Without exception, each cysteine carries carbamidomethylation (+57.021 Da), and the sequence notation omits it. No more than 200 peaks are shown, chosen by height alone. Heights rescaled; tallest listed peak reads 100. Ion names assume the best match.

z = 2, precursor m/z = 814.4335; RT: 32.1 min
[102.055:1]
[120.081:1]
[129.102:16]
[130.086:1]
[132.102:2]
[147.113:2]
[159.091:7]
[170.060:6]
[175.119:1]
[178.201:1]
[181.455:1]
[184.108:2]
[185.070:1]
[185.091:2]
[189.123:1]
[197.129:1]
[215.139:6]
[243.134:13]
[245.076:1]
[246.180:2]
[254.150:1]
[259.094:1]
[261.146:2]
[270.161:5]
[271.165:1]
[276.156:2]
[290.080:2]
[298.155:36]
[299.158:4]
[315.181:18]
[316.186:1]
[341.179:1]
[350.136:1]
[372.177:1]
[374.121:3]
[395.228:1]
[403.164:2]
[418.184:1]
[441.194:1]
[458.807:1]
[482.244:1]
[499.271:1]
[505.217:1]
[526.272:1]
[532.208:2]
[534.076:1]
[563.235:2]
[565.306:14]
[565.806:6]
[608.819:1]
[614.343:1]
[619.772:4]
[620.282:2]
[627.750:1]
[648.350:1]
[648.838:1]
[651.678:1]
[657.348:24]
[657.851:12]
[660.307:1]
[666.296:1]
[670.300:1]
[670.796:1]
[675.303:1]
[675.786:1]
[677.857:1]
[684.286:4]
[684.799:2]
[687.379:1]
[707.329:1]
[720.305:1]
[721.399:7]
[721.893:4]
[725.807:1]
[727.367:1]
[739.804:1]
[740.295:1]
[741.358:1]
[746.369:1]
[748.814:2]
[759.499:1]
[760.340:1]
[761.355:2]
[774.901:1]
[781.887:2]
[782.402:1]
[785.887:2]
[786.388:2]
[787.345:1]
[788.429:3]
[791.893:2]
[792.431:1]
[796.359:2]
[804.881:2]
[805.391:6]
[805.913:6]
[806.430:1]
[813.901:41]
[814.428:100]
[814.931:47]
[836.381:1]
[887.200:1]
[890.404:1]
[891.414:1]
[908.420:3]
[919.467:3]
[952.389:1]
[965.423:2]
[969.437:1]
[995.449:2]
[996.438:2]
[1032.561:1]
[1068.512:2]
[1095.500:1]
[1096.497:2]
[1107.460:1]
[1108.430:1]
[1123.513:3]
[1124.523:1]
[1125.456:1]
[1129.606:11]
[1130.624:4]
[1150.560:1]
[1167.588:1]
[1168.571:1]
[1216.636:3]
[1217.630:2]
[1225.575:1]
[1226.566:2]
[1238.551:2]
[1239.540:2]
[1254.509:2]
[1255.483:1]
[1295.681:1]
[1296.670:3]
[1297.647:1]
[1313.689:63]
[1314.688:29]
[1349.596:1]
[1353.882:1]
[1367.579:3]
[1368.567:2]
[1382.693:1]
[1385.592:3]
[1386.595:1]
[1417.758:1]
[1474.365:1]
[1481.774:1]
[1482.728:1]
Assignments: 147.11 [y(1) +K], 246.18 [y(2) +V], 687.38 [y(6)], 788.43 [y(7) +T], 919.47 [y(8) +M], 1032.56 [y(9) +L], 1129.61 [y(10) +P], 565.31 [y(10)(2+)], 1216.64 [y(11) +S], 608.82 [y(11)(2+)], 1313.69 [y(12) +P], 657.35 [y(12)(2+)], 721.40 [y(13)(2+) +K], 315.18 [b(2) +WK], 499.27 [b(4) +PS], 1382.69 [b(12)], 1481.77 [b(13) +V], 129.10 [y(1)-18], 130.09 [y(1)-17], 1295.68 [y(12)-18], 1296.67 [y(12)-17], 648.35 [y(12)-18(2+)], 648.84 [y(12)-17(2+)], 298.16 [b(2)-17], 482.24 [b(4)-17], 805.91 [parent-17(2+)], 185.09 [int(PS)], 395.23 [int(PSPL)], 526.27 [int(PSPLM)], 159.09 [imm(W)], 299.16 [b(2)-17 13C], 316.19 [b(2) 13C], 565.81 [y(10)(2+) 13C], 657.85 [y(12)(2+) 13C], 1217.63 [y(11) 13C], 1314.69 [y(12) 13C]
ID: WKPSPLMTNNNVVK [secure]
PTMs: none
Molecular formula: C73H118N20O20S
Monoisotopic mass: 1626.8552 Da
Error: -1.7 ppm
Bonds covered: 10 of 13
Measured neutral mass: 1626.852 Da

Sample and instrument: Sample conditions: run type: standard. Fragment ions were generated by HCD. Material: synthetic peptides.